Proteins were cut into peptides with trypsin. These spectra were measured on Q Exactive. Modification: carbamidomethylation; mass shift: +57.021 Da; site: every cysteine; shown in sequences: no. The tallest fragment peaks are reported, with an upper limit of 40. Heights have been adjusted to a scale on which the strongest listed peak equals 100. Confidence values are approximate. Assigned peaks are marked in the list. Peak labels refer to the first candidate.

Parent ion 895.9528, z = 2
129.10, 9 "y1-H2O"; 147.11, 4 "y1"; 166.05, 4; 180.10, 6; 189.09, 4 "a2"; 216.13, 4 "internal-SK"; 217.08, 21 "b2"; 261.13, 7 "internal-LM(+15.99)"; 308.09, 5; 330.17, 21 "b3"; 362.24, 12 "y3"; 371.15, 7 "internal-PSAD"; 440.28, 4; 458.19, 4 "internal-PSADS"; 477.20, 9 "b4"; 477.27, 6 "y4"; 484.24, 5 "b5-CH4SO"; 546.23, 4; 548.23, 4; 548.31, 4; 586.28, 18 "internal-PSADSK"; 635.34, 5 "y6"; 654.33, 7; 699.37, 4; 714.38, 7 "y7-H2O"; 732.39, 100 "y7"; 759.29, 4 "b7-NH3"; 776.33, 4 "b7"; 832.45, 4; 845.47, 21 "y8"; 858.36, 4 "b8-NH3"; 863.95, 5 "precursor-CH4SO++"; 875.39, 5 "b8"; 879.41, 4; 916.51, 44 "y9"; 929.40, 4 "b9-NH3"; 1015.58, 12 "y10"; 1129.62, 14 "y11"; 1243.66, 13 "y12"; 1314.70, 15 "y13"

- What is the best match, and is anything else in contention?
  SELM(+15.99)ANNVALPSADSKK
Assignment confidence: confident

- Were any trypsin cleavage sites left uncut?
  1 found, after K16.

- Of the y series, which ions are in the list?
  y1, y3, y4, y6, y7, y8, y9, y10, y11, y12 and y13.

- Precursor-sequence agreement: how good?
  The deviation from the calculated m/z of 895.9513 is +1.7 ppm.

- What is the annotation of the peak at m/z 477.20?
  The ion b4 gives the peak at m/z 477.20; it corresponds to the first 4 residues (SELM), charge 1+.